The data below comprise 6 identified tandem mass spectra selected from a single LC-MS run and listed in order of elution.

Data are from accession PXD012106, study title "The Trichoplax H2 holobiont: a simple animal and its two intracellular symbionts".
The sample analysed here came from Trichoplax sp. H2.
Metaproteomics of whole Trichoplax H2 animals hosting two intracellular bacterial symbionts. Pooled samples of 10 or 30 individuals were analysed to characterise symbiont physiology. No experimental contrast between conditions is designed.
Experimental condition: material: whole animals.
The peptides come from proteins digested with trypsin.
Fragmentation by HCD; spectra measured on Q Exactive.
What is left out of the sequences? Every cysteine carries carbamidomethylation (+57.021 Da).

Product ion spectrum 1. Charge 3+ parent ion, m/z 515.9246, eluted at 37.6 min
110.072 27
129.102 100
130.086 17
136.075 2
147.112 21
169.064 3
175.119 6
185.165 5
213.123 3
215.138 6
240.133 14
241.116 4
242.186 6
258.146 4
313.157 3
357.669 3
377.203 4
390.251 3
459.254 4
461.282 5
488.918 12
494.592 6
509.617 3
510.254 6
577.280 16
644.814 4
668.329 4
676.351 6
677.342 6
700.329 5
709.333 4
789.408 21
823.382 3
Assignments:
* 110.07 = Imm-H
* 129.10 = y1-H2O
* 130.09 = y1-NH3
* 147.11 = y1
* 240.13 = b2-H2O
* 241.12 = b2-NH3
* 258.15 = b2
* 377.20 = y3
* 494.59 = precursor-CH4SO^3
* 510.25 = precursor-NH3^3
* 577.28 = y5
* 644.81 = y11^2
* 676.35 = y6
* 700.33 = b12^2
* 709.33 = y12^2
Best hit: KELSQM(ox)HVAETEK
Conf.: 0.99
Molecular formula: C64H108N18O24S | Intensity explained: 71% | Source protein: phosphoglycerate mutase (2,3-diphosphoglycerate-independent) (TRIADDRAFT_32533, B3SB43) | Location: 325-337

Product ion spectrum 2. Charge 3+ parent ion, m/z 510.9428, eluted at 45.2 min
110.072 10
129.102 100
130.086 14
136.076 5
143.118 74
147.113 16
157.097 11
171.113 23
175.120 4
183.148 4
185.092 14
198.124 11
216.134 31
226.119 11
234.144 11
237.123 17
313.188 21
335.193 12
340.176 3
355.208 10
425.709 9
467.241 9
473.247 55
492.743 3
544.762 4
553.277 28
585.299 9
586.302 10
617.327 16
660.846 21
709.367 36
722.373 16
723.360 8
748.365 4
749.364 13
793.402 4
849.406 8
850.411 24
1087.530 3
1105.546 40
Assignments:
* 129.10 = y1-H2O
* 130.09 = y1-NH3
* 147.11 = y1
* 183.15 = a2
* 216.13 = y2-H2O
* 234.14 = y2
* 313.19 = internal PSK
* 335.19 = y3
* 473.25 = y14^3
* 544.76 = y11-NH3^2
* 553.28 = y11^2
* 617.33 = y12^2
* 660.85 = y13^2
* 709.37 = y14^2
* 722.37 = y7
* 793.40 = y8
* 1087.53 = y11-H2O
* 1105.55 = y11
Best hit: IPSKPQSASSNVTSK
Conf.: 0.99
Molecular formula: C64H111N19O24 | Intensity explained: 60% | Source protein: PDZ GRASP-type domain-containing protein (TRIADDRAFT_23196, B3RRG0) | Location: 203-217

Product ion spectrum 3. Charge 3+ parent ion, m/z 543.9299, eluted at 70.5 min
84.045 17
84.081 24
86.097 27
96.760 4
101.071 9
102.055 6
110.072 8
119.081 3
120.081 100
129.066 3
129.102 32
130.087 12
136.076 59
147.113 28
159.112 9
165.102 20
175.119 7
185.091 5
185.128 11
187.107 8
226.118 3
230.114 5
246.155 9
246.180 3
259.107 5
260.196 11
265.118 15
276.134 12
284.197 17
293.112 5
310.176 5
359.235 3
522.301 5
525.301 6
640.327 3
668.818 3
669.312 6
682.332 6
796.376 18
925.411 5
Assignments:
* 84.05 = Imm-E-H2O
* 84.08 = Imm-K-NH3
* 86.10 = Imm-L/I
* 101.07 = Imm-Q
* 102.06 = Imm-E
* 120.08 = Imm-F
* 129.10 = y1-H2O
* 130.09 = y1-NH3
* 136.08 = Imm-Y
* 147.11 = y1
* 230.11 = internal QT
* 259.11 = b2-NH3
* 276.13 = b2
* 310.18 = y2
* 525.30 = y4
* 640.33 = y5
* 668.82 = y11-H2O^2
* 669.31 = y11-NH3^2
Best hit: FQQTQDELDKSYK
Conf.: 0.90
Molecular formula: C71H108N18O26 | Intensity explained: 67% | Source protein: Calponin-homology (CH) domain-containing protein (TRIADDRAFT_61380, B3SAU1) | Location: 1270-1282

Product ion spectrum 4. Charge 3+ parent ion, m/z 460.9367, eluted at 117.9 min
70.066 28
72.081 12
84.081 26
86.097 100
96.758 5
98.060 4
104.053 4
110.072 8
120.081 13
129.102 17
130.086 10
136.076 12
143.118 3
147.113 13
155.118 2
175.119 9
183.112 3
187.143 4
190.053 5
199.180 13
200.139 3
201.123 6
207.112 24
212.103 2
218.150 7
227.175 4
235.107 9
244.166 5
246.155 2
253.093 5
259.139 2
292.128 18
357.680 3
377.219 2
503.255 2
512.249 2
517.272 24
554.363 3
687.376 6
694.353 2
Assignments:
* 70.07 = Imm-P
* 84.08 = Imm-K-NH3
* 86.10 = Imm-L/I
* 175.12 = y1
* 246.16 = y2
* 357.68 = y6^2
* 503.26 = y4
* 554.36 = b5
Best hit: KIQIALPNEQAR
Conf.: 0.90
Molecular formula: C60H105N19O18 | Intensity explained: 41% | Source protein: AAA+ ATPase domain-containing protein (TRIADDRAFT_63181, B3RLH5) | Location: 296-307

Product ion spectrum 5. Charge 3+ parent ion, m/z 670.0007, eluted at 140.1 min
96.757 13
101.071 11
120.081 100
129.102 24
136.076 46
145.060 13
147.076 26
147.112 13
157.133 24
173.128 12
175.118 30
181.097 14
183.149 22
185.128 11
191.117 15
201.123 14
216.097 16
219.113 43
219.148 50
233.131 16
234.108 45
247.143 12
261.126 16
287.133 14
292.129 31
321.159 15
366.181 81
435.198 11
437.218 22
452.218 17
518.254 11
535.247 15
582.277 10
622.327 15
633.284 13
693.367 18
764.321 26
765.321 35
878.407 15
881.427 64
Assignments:
* 101.07 = Imm-Q
* 120.08 = Imm-F
* 136.08 = Imm-Y
* 175.12 = y1
* 219.15 = a2
* 247.14 = b2
* 321.16 = y2-NH3
* 435.20 = y3-NH3
* 622.33 = y5
* 693.37 = y6
* 881.43 = y15^2
Best hit: FVPLSREEQNDAGINYR
Conf.: 0.90
Molecular formula: C87H134N26O29 | Intensity explained: 37% | Source protein: Uncharacterized protein (TRIADDRAFT_62006, B3SCK6) | Location: 762-778

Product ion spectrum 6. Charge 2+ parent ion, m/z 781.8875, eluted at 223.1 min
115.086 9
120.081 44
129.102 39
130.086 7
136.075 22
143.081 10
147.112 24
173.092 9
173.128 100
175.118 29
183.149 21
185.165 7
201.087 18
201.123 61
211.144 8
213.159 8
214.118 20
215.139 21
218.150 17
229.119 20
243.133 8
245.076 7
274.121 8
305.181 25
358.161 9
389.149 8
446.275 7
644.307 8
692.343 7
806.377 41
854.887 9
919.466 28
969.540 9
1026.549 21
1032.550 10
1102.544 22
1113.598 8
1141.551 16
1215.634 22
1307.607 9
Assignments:
* 115.09 = a2
* 129.10 = y1-H2O
* 130.09 = y1-NH3
* 143.08 = b2
* 147.11 = y1
* 201.12 = y2-NH3
* 218.15 = y2
* 305.18 = y3
* 389.15 = internal LDC
* 644.31 = b6
* 692.34 = y6
* 806.38 = y7
* 919.47 = y8
* 1032.55 = y9
* 1307.61 = y11
Best hit: AALDCLLNCNLSAK
Conf.: 0.99
Molecular formula: C64H111N19O22S2 | Intensity explained: 39% | Source protein: EDR1/CTR1/ARMC3-like peptidase-like domain-containing protein (TRIADDRAFT_57401, B3RZC4) | Location: 514-527